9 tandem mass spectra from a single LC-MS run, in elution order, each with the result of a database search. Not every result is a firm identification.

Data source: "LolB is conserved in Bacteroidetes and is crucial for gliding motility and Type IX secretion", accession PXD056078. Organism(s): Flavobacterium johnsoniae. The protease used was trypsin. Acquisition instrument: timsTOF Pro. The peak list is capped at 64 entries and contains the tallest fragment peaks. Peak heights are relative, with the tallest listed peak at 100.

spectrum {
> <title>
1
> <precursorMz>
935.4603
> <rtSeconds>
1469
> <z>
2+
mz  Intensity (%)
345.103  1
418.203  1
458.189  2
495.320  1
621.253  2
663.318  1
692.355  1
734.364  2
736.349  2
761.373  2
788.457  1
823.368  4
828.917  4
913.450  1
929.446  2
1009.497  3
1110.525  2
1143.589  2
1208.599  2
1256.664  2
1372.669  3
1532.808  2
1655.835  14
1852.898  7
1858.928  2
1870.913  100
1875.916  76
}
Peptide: NTPSVYVTK(cam)SGGGFGDAR
Match confidence: tentative, 40%
Other possibilities: other (tentative, 60%)
Peak identities:
ion	m/z
y9	823.368
y12	1208.599
y4	418.203

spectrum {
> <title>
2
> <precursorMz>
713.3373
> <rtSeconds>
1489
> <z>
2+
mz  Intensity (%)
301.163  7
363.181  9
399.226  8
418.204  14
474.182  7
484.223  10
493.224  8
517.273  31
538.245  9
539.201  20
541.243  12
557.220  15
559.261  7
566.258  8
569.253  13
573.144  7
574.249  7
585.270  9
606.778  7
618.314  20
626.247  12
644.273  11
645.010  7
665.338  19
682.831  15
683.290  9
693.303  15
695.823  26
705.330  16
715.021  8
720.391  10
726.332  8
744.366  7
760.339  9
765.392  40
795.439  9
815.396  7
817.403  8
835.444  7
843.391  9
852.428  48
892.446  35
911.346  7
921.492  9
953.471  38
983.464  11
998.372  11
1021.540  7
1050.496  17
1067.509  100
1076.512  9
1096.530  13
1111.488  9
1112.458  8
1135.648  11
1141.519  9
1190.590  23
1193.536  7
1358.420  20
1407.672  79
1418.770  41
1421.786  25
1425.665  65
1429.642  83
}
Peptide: N(deam)GSVNTSTFVQDR
Match confidence: good, 90%
Calculated monoisotopic mass: 1424.6532 Da | Intensity explained: 34% | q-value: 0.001 | Residues whose order the peaks leave open: N1-V4, T8-F9, Q11-R13
Peak identities:
ion	m/z
y9	1067.509
p	1425.665
y7	852.428
y6	765.392
y8	953.471
y4	517.273
y11-H2O^2	618.314
y9-NH3	1050.496
b6-NH3	557.220
y3	418.204
b6	574.249

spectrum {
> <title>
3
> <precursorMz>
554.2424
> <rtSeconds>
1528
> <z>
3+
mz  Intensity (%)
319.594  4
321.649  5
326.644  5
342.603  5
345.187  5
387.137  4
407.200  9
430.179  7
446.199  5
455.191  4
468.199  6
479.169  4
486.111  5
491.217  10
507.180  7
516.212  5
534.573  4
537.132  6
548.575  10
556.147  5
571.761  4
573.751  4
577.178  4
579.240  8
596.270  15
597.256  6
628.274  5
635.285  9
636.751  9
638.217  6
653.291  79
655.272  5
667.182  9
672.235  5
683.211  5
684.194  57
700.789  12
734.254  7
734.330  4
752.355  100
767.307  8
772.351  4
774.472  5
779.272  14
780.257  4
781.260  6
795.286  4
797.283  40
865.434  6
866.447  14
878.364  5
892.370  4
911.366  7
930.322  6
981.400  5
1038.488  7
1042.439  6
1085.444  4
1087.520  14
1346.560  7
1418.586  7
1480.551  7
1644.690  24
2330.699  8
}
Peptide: KDADAEIIVGGNYDK with an iron(III) ion in place of three protons (+52.911 Da); the site is not settled
Match confidence: tentative, 40%
Other possibilities: other (tentative, 60%)
Peak identities:
ion	m/z
y7	752.355
y6	653.291
y5	596.270
y13-NH3^2	700.789
y3-H2O	407.200
y6-H2O	635.285
y5-NH3	579.240
y12	1346.560
y8	865.434

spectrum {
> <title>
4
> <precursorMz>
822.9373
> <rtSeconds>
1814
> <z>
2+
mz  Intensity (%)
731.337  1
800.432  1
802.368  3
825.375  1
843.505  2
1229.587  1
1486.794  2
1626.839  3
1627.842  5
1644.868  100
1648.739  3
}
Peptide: ASGTNDK(cam)AGSALNLLR
Match confidence: speculative, 35%
Other possibilities: other (fair, 65%)
Peak identities:
ion	m/z
p	1644.868
b8	802.368
y14	1486.794
y8	843.505
b7	731.337

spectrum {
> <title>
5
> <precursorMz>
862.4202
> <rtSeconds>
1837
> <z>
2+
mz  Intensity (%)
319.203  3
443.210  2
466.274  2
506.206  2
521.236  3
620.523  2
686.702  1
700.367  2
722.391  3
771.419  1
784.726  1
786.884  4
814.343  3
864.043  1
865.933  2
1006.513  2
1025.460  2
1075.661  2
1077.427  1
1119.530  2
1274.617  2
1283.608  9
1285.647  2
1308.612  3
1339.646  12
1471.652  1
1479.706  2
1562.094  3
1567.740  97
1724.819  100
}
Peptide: GVPMGYGGPHAAYFATK
Match confidence: good, 90%
Calculated monoisotopic mass: 1722.8188 Da | Intensity explained: 42% | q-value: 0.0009 | Residues whose order the peaks leave open: G1-V2, P3-M4, G5-A11, A12-K17
Peak identities:
ion	m/z
y15	1567.740
y13	1339.646
int(PMGYG)	506.206
y6	700.367

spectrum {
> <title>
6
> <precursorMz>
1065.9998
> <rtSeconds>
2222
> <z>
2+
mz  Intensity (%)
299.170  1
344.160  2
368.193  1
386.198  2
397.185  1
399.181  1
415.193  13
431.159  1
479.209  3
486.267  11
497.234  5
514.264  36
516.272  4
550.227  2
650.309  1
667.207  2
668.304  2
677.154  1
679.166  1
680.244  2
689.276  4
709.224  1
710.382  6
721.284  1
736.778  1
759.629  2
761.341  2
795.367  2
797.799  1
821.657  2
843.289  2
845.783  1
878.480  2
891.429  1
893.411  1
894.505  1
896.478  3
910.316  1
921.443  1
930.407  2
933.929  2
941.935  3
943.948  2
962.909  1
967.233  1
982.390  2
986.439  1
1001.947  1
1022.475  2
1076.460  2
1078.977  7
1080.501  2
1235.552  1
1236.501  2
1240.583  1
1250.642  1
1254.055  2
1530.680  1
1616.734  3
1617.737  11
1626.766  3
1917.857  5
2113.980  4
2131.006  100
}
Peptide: SQQAVPVSVN(deam)GGDEIVEMDR
Match confidence: fair, 75%
Other possibilities: other (speculative, 25%)
Peak identities:
ion	m/z
p	2131.006
b5	514.264
b4	415.193
a5	486.267
y15	1617.737
b7	710.382
b5-NH3	497.234
b9	896.478
b3	344.160
y4	550.227
b9-H2O	878.480
y19^2	1022.475
int(QAV)	299.170
b4-H2O	397.185
y7	891.429
b13	1240.583

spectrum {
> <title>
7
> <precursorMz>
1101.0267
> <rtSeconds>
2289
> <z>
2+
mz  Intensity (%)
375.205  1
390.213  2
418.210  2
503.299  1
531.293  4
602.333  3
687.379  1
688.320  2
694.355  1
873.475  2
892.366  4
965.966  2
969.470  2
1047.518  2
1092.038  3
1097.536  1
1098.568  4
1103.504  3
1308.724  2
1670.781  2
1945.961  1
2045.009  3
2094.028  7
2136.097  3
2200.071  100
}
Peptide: GVNFIAGDETVQSTSYEINR with an M+1 precursor
Match confidence: tentative, 55%
Other possibilities: GVNFIAGDETVQ(deam)STSYEINR (speculative, 15%); other (speculative, 30%)
Peak identities for the first candidate:
ion	m/z
p	2200.071
b5	531.293
b6	602.333
y8	969.470
a4	390.213
b4	418.210
y5	694.355
y9	1097.536
a5	503.299

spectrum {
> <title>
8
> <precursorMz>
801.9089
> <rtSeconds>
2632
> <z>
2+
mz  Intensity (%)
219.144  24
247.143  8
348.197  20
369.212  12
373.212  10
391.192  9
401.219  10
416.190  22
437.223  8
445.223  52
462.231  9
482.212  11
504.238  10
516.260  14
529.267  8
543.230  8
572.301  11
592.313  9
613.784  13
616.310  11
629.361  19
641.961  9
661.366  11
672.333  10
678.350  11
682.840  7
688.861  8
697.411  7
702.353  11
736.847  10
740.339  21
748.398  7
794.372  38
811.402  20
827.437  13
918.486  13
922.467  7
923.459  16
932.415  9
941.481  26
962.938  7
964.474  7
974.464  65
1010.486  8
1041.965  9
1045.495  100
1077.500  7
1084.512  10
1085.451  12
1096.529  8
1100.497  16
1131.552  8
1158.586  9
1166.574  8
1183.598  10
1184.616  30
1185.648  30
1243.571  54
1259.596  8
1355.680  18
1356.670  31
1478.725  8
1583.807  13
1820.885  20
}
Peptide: VFTAELNSFSVYPK with an M+1 precursor
Match confidence: tentative, 55%
Other possibilities: other (tentative, 45%)
Peak identities:
ion	m/z
y8	941.481
b3	348.197
y12	1355.680
y8-H2O	923.459
y7	827.437
y12^2	678.350
b6	661.366
b4-H2O	401.219
y10	1183.598
y10^2	592.313
y8-H2O^2	462.231
y10-NH3	1166.574
b2	247.143
b10	1096.529

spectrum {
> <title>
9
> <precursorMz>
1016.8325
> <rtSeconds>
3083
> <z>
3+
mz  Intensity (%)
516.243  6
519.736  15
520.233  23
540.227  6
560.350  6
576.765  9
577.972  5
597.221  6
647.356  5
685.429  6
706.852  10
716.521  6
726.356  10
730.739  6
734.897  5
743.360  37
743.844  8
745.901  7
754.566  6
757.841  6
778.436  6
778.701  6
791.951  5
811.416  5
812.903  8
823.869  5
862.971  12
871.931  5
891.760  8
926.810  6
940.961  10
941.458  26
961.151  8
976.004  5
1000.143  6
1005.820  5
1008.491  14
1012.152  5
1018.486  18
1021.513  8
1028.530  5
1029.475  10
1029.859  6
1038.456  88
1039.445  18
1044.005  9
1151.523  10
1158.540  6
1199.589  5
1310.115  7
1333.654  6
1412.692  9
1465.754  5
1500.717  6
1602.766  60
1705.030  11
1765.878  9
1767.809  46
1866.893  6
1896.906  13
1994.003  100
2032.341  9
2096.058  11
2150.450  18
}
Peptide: no confident match